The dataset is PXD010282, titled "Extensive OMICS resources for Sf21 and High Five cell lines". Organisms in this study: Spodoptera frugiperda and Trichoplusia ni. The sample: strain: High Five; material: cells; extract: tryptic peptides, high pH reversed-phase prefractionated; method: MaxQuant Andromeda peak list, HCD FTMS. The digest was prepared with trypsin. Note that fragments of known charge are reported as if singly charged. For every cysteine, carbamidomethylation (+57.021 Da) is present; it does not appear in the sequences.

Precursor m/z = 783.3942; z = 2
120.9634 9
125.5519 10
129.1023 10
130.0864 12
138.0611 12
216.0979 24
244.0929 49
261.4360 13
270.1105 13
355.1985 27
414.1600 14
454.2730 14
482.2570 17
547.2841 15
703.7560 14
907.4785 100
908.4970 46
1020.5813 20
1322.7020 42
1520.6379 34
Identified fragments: 907.4785: y8, 1020.5813: y9, 1322.7020: y12, 244.0929: b2, 129.1023: y1-H2O, 130.0864: y1-NH3, 414.1600: b4-H2O, 216.0979: a2
Top candidate: NESTNIGSEFNLLK
Match confidence: 0.60